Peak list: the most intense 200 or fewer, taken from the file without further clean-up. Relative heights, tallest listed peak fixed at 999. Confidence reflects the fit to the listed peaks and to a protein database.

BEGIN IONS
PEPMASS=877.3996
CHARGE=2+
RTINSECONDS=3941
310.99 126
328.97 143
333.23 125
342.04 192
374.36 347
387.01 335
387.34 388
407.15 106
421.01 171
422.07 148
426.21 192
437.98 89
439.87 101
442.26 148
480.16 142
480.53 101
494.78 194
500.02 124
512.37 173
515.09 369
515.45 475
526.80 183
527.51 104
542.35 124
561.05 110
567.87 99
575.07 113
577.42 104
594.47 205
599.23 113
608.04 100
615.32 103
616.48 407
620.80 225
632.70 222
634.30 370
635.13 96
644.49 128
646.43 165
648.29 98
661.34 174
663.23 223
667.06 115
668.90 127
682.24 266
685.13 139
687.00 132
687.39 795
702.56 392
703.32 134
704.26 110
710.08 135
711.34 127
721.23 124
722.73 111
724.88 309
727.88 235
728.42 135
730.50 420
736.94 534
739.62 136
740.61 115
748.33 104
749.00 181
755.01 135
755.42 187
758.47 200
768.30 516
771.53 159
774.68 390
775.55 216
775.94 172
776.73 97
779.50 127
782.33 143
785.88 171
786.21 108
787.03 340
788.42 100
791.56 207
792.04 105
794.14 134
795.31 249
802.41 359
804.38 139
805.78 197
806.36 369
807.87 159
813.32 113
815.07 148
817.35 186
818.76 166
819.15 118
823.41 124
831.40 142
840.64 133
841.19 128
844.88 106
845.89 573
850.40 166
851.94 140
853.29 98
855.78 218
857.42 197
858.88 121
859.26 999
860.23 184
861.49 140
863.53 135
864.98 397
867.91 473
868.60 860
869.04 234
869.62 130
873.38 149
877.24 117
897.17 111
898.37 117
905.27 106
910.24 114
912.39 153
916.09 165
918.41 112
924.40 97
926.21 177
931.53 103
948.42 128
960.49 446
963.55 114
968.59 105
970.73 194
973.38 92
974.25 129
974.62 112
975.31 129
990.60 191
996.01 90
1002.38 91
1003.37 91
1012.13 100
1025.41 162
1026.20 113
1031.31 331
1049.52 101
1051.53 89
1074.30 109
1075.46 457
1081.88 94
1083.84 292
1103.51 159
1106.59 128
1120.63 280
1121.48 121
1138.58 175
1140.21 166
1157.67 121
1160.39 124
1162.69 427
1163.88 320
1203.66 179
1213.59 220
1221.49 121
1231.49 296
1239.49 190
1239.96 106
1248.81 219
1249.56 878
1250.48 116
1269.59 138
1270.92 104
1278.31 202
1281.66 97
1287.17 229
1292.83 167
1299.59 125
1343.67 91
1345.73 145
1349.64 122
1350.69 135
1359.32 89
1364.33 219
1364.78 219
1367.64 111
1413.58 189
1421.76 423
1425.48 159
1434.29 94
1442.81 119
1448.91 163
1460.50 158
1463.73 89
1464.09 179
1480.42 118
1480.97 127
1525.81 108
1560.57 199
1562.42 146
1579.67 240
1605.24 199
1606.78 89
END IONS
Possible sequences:
* AFNGDSSDSDAATQLVR (0.99)
Modified residues: none
Calculated mass: 1752.7915 Da
Explained intensity: 21%
Cleavages seen: 14 of 16
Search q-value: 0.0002
From protein: Prominin (AB1Y20_001226, A0AB34KA98)
Stretches of unproven order: A1-F2, L15-V16
Ion assignments: 1249.56: y12 | 868.60: precursor-H2O 2+ | 687.39: y6 | 768.30: y15 2+ | 515.45: y4 | 1075.46: y10 | 960.49: y9 | 1162.69: y11 | 1421.76: y14 | 616.48: y5 | 387.34: y3 | 1163.88: y11 isotope | 1579.67: b16 | 1364.78: y13 | 758.47: y7 | 1239.49: b13 | 1138.58: b12 | 661.34: b7-H2O | 873.38: y8 | 333.23: b3 | 1221.49: b13-H2O | 1250.48: y12 isotope | 1367.64: b14

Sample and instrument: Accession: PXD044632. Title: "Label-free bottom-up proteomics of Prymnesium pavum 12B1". Species sampled: Prymnesium parvum. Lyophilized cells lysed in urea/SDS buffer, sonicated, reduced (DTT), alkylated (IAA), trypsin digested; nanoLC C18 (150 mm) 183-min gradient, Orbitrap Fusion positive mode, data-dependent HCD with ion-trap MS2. The sample: strain: 12B1; material: lyophilized cell pellet; extract: tryptic peptides (urea/SDS lysate). Digestion protease: trypsin. These are CID spectra acquired on Orbitrap Fusion. Fragment tolerance: 0.5 m/z.